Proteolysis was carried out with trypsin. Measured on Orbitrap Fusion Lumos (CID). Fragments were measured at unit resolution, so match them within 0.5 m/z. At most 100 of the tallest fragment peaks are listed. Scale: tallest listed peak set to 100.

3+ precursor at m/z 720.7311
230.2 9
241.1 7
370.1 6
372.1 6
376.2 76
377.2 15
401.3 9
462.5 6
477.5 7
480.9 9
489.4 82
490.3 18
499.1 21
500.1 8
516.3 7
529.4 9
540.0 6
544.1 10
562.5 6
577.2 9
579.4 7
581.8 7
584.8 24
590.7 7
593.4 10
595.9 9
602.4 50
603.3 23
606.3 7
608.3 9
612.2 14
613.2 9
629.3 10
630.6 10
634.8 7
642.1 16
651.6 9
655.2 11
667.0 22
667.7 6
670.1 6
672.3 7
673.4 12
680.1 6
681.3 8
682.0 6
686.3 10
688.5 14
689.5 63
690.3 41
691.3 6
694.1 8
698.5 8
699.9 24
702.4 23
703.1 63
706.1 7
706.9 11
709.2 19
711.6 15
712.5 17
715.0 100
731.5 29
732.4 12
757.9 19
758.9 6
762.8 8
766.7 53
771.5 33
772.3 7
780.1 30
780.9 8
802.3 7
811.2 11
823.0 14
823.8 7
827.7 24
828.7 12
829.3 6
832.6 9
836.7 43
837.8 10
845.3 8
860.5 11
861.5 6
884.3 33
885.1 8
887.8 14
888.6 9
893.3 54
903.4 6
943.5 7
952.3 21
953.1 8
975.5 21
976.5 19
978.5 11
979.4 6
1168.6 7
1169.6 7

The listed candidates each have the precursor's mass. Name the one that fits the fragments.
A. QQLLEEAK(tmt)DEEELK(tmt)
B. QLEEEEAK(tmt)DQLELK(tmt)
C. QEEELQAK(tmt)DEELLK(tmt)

Best fit: C
How many b and y ions match? 10 for A, 15 for B and 20 for C.

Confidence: 0.99
Labelled peaks: {"230.2": "a2", "241.1": "b2-NH3", "370.1": "b3-NH3", "376.2": "y1", "377.2": "y1 M+1", "489.4": "y2", "490.3": "y2 M+1", "499.1": "b4-NH3", "500.1": "b4-NH3 M+1", "516.3": "b4", "593.4": "b8 2+", "602.4": "y3", "603.3": "y3 M+1", "612.2": "b5-NH3", "629.3": "b5", "667.0": "y7 2+", "702.4": "y8 2+", "715.0": "parent-H2O 3+", "731.5": "y4", "732.4": "y4 M+1", "766.7": "y9 2+", "780.1": "b11 2+", "823.0": "y10 2+", "836.7": "b12 2+", "860.5": "y5", "861.5": "y5 M+1", "887.8": "y11 2+", "893.3": "b13 2+", "952.3": "y12 2+", "975.5": "y6", "1168.6": "b8-NH3"}